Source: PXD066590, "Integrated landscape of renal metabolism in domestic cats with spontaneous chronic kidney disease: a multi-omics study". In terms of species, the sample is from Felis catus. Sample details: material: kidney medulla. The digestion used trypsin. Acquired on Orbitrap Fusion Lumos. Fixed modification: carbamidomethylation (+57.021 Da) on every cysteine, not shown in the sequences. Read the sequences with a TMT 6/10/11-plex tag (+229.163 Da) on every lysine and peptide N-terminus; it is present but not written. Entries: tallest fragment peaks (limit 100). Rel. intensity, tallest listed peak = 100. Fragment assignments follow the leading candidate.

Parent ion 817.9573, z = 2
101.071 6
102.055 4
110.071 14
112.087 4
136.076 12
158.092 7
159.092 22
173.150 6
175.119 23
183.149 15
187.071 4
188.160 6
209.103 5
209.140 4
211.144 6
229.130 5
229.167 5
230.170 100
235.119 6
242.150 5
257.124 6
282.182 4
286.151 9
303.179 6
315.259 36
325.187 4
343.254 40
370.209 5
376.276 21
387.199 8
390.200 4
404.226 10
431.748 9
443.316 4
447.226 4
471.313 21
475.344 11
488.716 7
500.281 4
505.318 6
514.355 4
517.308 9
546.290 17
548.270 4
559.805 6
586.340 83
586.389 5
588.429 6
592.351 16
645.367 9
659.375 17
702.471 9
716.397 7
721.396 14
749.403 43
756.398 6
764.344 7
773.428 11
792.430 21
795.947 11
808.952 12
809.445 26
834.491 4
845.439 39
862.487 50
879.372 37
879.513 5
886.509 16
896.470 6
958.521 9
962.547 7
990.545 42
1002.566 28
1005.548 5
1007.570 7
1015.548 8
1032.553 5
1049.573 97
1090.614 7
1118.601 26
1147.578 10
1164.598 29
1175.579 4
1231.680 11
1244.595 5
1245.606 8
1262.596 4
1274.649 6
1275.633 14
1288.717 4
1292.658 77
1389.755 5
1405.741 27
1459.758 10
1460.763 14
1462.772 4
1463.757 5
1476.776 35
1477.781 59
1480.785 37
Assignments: y1 +R at 175.119, y3 +GA at 303.179, y4 +T at 404.226, y5 +L at 517.308, y6 +Q at 645.367, y7 +Q at 773.428, y8 +L at 886.509, y9 +Y at 1049.573, y10 +D at 1164.598, y11 +Q at 1292.658, b1 +I at 343.254, b2 +Q at 471.313, b3 +D at 586.340, b4 +Y at 749.403, b5 +L at 862.487, b6 +Q at 990.545, b7 +Q at 1118.601, b8 +L at 1231.680, b10 +TG at 1389.755, y1-NH3 at 158.092, y2-NH3 at 229.130, y3-NH3 at 286.151, y4-NH3 at 387.199, y5-NH3 at 500.281, y7-NH3 at 756.398, y9-NH3 at 1032.553, y10-NH3 at 1147.578, y11-H2O at 1274.649, y11-NH3 at 1275.633, a1 at 315.259, a2 at 443.316, a5 at 834.491, a6 at 962.547, a7 at 1090.614, parent-H2O(2+) at 808.952, parent-NH3(2+) at 809.445, int LQ at 242.150, int QQ at 257.124, int LQQ at 370.209, imm(Q) at 101.071, imm(R-NH3) at 112.087, imm(Y) at 136.076, tag ion at 230.170
Sequence: IQDYLQQLTGAR (confidence 0.99)
Calculated mass: 1633.8991 Da
Bond coverage: 11 of 11
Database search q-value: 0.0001
Protein's organism: Felis catus
Neutral mass: 1633.900 Da
Order not fixed by the main ion series: none